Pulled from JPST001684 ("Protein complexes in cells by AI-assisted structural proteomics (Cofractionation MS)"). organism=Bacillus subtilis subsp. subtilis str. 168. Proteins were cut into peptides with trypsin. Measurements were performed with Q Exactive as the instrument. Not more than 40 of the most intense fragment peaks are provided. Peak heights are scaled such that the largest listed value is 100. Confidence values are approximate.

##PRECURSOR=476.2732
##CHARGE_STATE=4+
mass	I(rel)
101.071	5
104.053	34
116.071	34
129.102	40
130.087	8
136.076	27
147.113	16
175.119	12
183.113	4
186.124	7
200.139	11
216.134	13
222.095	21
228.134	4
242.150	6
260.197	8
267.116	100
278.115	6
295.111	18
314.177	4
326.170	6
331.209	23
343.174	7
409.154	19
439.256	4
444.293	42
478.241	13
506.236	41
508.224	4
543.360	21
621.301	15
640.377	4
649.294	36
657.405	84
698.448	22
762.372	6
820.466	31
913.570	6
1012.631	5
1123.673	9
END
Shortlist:
#1 REGYE(me)LQVSKPEVIIK - high
PTMs: methylation on E5
Formula: C86H144N22O26
Monoisotopic mass: 1901.0622 Da
Cleavages seen: 9 of 15
Taxon: Bacillus subtilis
Fragment assignments: 147.11 is y1; 260.20 is y2; 698.45 is y6; 913.57 is y8; 1012.63 is y9; 343.17 is b3; 506.24 is b4; 649.29 is b5; 762.37 is b6; 129.10 is y1-H2O; 130.09 is y1-NH3; 1123.67 is y10-NH3; 478.24 is a4; 621.30 is a5; 326.17 is internal PEV; 439.26 is internal PEVI; 101.07 is Q immonium; 136.08 is Y immonium